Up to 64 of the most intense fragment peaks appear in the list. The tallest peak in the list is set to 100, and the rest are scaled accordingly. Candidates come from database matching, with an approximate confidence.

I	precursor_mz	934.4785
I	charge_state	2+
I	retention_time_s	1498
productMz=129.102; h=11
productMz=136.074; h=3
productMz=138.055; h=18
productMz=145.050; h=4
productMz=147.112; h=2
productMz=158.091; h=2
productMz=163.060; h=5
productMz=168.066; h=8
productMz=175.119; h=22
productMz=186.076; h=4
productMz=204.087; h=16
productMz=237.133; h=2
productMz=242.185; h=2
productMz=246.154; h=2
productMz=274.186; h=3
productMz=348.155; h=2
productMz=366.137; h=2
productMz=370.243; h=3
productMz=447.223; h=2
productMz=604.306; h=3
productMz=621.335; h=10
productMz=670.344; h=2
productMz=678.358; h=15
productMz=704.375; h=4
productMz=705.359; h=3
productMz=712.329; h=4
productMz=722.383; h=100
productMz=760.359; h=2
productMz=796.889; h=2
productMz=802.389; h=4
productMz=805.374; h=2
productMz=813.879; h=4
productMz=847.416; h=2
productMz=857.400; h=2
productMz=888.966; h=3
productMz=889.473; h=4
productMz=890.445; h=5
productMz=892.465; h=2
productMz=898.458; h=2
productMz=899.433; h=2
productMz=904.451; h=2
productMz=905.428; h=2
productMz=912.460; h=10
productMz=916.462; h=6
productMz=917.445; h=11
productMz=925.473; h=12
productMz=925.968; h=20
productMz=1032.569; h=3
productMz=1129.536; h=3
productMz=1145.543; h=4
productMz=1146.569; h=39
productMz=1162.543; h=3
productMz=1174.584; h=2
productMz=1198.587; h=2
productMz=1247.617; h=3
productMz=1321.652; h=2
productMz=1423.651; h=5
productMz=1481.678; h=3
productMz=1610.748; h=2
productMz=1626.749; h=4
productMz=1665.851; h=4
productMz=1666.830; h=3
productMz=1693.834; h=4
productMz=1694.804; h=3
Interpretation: LKQC[+57.0215]FTRPDTPSYVR
Match confidence: fairly high
Mods: carbamidomethylation on C4
Precursor mass error: +0.7 ppm
Cleavages seen: 6 of 14
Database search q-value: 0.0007
Observed mass: 1866.942 Da
Order not shown by the fragments: L1-K2, C4-D9, P11-Y13
Annotated peaks:
* 136.074 = imm(Y)
* 158.091 = y1-NH3+
* 175.119 = y1+
* 242.185 = b2+
* 274.186 = y2+
* 348.155 = internal PSY
* 370.243 = b3+
* 447.223 = internal PSYV
* 604.306 = y5-NH3+
* 621.335 = y5+
* 704.375 = y6-H2O+
* 705.359 = y6-NH3+
* 722.383 = y6+
* 805.374 = y13-NH3++
* 813.879 = y13++
* 847.416 = b14++
* 916.462 = y8-H2O+
* 917.445 = y8-NH3+
* 925.473 = parent-H2O++
* 925.968 = parent-NH3++
* 1129.536 = b9-NH3+
* 1146.569 = b9+
* 1174.584 = y10-NH3+
* 1247.617 = b10+
* 1321.652 = y11-NH3+
* 1481.678 = y12-NH3+
* 1626.749 = y13+
* 1693.834 = b14+

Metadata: The sample is from Trichuris suis. Digestion protease: trypsin. Instrument for these spectra: Q Exactive.